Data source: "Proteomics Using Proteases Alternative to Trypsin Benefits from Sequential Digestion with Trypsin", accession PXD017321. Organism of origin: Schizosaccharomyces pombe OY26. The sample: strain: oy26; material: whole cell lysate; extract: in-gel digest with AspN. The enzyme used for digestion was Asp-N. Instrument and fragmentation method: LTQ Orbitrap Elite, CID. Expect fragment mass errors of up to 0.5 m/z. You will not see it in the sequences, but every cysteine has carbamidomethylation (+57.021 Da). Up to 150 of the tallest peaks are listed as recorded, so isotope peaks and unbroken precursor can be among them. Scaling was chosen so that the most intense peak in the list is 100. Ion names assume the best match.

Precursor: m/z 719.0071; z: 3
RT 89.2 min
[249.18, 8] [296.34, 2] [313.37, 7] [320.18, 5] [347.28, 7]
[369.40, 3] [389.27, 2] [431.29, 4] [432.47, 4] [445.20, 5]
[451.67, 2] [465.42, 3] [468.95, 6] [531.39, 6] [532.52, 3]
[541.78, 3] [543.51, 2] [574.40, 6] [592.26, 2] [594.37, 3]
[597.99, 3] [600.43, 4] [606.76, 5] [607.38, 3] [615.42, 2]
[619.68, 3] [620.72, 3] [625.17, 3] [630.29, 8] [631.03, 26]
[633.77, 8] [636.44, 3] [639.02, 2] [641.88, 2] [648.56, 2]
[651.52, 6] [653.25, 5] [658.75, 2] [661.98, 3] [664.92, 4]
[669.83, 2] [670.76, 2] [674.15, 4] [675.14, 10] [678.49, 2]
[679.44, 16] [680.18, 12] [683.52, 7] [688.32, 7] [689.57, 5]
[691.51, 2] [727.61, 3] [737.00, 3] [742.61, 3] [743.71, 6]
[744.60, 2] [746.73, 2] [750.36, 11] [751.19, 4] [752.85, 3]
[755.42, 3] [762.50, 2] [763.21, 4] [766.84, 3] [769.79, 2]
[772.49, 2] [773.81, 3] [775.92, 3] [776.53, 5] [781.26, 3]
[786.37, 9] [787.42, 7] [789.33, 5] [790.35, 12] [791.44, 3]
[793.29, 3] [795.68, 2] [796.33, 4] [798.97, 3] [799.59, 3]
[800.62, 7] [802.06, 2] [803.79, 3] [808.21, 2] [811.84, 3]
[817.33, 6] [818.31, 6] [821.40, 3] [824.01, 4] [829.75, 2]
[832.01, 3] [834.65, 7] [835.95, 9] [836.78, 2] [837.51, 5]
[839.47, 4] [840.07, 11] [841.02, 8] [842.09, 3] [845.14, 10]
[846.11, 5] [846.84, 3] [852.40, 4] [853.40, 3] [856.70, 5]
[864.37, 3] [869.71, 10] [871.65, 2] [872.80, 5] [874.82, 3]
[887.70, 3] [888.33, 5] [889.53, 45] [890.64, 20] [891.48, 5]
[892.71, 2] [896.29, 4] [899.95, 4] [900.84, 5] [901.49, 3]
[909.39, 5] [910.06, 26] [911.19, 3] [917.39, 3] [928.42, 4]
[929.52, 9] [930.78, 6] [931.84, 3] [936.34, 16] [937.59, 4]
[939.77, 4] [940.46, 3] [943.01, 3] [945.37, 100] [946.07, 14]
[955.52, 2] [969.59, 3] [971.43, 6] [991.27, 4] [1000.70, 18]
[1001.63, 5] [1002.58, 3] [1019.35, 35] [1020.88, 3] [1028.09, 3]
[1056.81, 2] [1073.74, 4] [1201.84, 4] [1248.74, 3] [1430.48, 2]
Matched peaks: 630.29 -> b17+++ | 679.44 -> b18+++ | 786.37 -> b14-H2O++ | 790.35 -> b7 | 791.44 -> b7 isotope | 835.95 -> b15-H2O++ | 845.14 -> b15++ | 889.53 -> b8 | 890.64 -> b8 isotope | 945.37 -> b17++
First choice: DACIAKMVPSKPMCVEAFT
Confidence: very strong
Could also be: none found
PTMs: only the fixed ones; Calculated monoisotopic mass: 2153.9982 Da; Precursor mass error: +0.6 ppm; Residues the ladder does not order: D1-M7, P9-V15, E16-A17